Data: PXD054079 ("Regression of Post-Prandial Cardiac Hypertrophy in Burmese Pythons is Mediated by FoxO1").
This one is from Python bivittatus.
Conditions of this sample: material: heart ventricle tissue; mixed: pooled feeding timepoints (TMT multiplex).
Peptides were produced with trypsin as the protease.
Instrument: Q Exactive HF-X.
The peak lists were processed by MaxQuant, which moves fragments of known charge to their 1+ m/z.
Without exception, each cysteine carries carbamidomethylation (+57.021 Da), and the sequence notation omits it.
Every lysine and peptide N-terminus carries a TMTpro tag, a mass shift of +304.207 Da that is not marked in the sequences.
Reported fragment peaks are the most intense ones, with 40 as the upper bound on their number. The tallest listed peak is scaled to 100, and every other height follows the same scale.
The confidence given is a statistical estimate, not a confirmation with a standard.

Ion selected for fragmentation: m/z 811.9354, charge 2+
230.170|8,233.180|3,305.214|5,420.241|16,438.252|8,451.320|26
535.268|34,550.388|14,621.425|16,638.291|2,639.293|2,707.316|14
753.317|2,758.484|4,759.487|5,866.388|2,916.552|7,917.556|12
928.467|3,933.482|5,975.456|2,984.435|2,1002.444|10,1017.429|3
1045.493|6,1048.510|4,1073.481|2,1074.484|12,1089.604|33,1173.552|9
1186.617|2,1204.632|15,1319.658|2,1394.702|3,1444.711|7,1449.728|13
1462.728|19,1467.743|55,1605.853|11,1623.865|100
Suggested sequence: DN(+0.98)GDGTHAVK
Certainty: 98%
Mods: deamidation on N2
Theoretical neutral mass: 1621.8557 Da
Intensity explained: 31%
Backbone bonds with an ion: 7 of 9
Protein: Filamin-C (FLNC, A0A9F5IMK9)
Residues: 1498-1507
Organism: Python bivittatus
Order taken from the database: G3-D4, G5-T6
Assigned peaks: 305.21: tag ion, 420.24: b(1), 451.32: y(1), 535.27: b(2), 550.39: y(2), 621.43: y(3), 707.32: b(4), 758.48: y(4), 916.55: y(6), 984.44: b(7)-H2O, 1002.44: b(7), 1045.49: a(8), 1073.48: b(8)